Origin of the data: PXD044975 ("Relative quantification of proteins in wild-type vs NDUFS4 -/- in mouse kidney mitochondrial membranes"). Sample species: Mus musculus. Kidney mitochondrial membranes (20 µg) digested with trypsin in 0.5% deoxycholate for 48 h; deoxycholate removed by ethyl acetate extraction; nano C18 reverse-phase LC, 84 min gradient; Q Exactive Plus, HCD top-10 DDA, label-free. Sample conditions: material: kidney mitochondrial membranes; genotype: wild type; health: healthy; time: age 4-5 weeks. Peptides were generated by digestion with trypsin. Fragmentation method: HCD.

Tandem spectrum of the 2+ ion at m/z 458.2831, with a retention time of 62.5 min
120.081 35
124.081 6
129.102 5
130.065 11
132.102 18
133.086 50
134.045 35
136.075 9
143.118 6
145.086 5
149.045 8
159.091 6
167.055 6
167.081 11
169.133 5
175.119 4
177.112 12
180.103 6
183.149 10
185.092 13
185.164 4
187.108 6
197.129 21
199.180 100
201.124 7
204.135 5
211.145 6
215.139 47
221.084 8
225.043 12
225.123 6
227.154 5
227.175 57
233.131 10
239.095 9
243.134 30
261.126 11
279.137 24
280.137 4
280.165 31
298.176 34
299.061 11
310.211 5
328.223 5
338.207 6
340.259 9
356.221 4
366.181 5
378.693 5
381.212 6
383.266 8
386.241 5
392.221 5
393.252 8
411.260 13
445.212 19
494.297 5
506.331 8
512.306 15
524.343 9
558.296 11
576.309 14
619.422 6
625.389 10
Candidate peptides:
1. IILPSLM[Oxidation]L (90%)
2. IIIPSLM[Oxidation]L (5%)
Mass alone cannot separate the I and L versions.
Modifications: oxidation on M7
Intensity explained: 50%
Cleavages seen: 5 of 7
Precursor neutral mass: 914.552 Da
Cleavage: one end was not made by the enzyme
Identified fragments (first sequence):
  132.102 y1
  199.180 a2
  215.139 y2-CH4SO
  227.175 b2
  261.126 y2-H2O
  279.137 y2
  280.165 LPS-H2O internal
  298.176 LPS internal
  328.223 y3-CH4SO
  340.259 b3
  392.221 y3
  411.260 ILPS internal
  445.212 PSLM[Oxidation] internal
  506.331 b5-H2O
  512.306 y5-CH4SO
  524.343 b5
  558.296 y5-H2O
  576.309 y5
  619.422 b6-H2O
  625.389 y6-CH4SO